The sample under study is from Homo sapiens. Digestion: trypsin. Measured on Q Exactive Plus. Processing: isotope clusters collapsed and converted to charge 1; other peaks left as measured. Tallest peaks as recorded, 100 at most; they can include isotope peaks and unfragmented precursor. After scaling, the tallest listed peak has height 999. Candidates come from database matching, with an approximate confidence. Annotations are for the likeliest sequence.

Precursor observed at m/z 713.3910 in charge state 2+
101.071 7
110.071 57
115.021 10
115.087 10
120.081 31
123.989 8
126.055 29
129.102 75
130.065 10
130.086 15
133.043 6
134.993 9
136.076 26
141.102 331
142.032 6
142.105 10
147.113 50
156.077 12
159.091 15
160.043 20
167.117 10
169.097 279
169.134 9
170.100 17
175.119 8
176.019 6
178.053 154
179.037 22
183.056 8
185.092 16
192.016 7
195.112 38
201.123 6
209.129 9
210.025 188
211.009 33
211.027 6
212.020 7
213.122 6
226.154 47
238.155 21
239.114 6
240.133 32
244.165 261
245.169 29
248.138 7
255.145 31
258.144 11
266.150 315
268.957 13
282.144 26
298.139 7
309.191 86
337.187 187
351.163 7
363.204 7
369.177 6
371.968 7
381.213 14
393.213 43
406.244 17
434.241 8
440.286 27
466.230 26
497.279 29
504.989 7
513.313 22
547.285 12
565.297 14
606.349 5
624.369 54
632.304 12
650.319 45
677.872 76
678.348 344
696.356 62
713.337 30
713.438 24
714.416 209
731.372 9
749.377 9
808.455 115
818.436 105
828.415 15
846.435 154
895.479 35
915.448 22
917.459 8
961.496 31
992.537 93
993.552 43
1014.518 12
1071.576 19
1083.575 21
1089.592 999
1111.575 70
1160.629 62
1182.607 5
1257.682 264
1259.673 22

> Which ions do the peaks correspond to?
129.102: y1-H2O
130.086: y1-NH3
141.102: a2
142.105: a2 M+1
147.113: y1
167.117: internal-PP-CO
169.097: b2
170.100: b2 M+1
185.092: internal-PS
195.112: internal-PP
226.154: y2-H2O
238.155: a3
244.165: y2
245.169: y2 M+1
248.138: b3-H2O
266.150: b3
282.144: internal-PPS
309.191: a4
337.187: b4
363.204: internal-PPAP
369.177: internal-PSPS
381.213: internal-PSPV
406.244: a5
434.241: b5
440.286: y4
466.230: internal-PPSPS
547.285: internal-PPAPPS
565.297: internal-PSPSPV
624.369: y6
677.872: y14++
808.455: y8
895.479: y9
992.537: y10
1071.576: y11-H2O
1089.592: y11
1160.629: y12
1182.607: b13
1257.682: y13

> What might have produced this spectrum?
APPAPPSPSPSPVPK
Estimated probability: 99%